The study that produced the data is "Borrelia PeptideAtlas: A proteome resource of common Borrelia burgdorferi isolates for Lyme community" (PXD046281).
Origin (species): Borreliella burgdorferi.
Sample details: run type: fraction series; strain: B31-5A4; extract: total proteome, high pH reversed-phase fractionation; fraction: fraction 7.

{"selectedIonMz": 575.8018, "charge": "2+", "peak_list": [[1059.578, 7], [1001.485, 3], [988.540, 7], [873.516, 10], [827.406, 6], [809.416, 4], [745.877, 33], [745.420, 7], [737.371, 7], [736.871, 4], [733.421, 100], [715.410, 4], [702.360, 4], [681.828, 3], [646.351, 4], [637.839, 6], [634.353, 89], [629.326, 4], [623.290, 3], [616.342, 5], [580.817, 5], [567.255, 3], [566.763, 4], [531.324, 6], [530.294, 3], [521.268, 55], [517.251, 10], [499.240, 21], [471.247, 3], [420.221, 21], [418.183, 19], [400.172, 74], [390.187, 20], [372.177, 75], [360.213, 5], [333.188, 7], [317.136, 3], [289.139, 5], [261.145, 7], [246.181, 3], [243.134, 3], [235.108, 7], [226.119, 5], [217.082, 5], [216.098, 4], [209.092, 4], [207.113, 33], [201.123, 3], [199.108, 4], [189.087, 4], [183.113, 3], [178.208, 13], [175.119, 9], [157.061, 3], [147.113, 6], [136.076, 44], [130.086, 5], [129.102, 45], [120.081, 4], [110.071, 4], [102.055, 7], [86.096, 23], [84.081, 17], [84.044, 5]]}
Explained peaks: y1 +K = 147.11; y4 +LM[Oxidation]N = 521.27; y5 +L = 634.35; y6 +V = 733.42; b2 +SL = 201.12; b4 +C[Carbamidomethyl]G = 418.18; b5 +V = 517.25; y1-H2O = 129.10; y1-NH3 = 130.09; b2-H2O = 183.11; b4-H2O = 400.17; b5-H2O = 499.24; Imm-K-NH3 = 84.08; Imm-L/I = 86.10
Putative peptide: SLC[Carbamidomethyl]GVLLM[Oxidation]NK
Confidence: very strong
Modifications: carbamidomethylation on C3 and oxidation on M8
Formula: C48H87N13O15S2
Precursor neutral mass: 1149.589 Da